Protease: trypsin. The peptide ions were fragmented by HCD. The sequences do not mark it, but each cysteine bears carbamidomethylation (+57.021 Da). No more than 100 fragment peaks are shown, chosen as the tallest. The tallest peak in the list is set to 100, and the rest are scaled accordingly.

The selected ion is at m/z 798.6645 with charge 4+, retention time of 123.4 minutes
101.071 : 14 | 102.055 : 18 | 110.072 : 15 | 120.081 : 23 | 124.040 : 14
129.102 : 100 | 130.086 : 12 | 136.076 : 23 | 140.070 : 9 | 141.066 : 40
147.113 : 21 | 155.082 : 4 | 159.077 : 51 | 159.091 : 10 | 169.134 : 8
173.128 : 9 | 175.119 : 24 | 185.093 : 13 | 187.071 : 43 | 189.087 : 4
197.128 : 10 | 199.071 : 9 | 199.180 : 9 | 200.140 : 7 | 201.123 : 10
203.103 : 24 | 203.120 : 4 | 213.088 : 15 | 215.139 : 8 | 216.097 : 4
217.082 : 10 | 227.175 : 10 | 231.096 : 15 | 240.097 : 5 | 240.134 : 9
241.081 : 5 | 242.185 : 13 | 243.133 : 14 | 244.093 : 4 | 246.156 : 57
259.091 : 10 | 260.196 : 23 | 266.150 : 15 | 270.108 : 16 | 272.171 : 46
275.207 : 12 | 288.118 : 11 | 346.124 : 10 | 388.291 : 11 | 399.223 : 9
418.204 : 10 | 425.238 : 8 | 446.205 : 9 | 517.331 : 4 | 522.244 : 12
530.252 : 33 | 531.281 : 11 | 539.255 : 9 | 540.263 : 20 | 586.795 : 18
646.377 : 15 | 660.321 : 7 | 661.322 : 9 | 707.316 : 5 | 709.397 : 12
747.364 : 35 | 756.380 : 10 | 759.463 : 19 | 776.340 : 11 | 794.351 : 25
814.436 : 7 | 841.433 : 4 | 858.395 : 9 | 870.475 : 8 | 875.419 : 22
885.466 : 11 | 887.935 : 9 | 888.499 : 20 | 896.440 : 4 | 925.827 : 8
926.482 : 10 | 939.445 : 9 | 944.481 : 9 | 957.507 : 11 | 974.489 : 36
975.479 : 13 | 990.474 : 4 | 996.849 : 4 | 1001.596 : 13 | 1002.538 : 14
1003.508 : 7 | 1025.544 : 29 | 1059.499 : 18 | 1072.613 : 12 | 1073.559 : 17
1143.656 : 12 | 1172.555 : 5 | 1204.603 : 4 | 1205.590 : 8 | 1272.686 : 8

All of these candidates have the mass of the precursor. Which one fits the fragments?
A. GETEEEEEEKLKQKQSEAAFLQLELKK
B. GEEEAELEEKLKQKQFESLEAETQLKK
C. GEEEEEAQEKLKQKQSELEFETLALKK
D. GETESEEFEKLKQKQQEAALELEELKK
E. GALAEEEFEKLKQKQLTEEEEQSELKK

D fits best.

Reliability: almost certain
Assignments: 101.07 (Q immonium) | 102.06 (E immonium) | 120.08 (F immonium) | 129.10 (y1-H2O) | 130.09 (y1-NH3) | 147.11 (y1) | 159.08 (a2) | 187.07 (b2) | 270.11 (b3-H2O) | 275.21 (y2) | 288.12 (b3) | 346.12 (internal-ESE) | 388.29 (y3) | 517.33 (y4) | 646.38 (y5) | 759.46 (y6) | 887.94 (b15-NH3++) | 888.50 (y7) | 896.44 (b15++) | 925.83 (y23+++) | 1001.60 (y8) | 1002.54 (y25+++) | 1072.61 (y9) | 1143.66 (y10) | 1272.69 (y11)